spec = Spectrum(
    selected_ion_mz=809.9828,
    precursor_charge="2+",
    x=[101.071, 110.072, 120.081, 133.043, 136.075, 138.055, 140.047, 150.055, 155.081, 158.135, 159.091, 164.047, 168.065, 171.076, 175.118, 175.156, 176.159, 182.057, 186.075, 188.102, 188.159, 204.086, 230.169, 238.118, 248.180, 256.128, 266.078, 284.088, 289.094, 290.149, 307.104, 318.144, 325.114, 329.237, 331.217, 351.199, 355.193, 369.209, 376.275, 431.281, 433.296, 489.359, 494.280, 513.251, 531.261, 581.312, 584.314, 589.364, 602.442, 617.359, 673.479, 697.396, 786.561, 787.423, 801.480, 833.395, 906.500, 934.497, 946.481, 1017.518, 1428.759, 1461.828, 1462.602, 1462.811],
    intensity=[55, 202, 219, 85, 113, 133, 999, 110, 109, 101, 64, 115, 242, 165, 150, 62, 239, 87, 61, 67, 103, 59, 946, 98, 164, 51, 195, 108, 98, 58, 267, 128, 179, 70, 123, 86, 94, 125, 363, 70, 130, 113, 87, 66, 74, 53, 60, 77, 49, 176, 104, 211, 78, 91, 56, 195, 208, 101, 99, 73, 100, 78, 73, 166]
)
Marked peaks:
376.275 → y(1)
489.359 → y(2)
602.442 → y(3)
673.479 → y(4)
786.561 → y(5)
331.217 → b(1)
494.280 → b(2)
581.312 → b(3)
833.395 → b(5)
946.481 → b(6)
1017.518 → b(7)
110.072 → imm(H)
136.075 → imm(Y)
230.169 → intact tag
Possible sequences: {"(tmt)-TYSHDIALLK(tmt)": "99%"}
Modifications: a TMT 6/10/11-plex tag on the N-terminus and a TMT 6/10/11-plex tag on K10
Calculated monoisotopic mass: 1617.9496 Da
Precursor mass error: +0.9 ppm
Intensity explained: 28%
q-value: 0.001
Source protein: Peptidase S1 domain-containing protein (NEMVEDRAFT_v1g229711, A7S9K6)
Position in protein: 113-122
Taxon: Nematostella vectensis
Observed mass: 1617.951 Da
Residues the ladder does not order: H4-D5

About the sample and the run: Sampled organism(s): Nematostella vectensis. The digest was prepared with trypsin. The mass spectrometer used for acquisition was Q Exactive.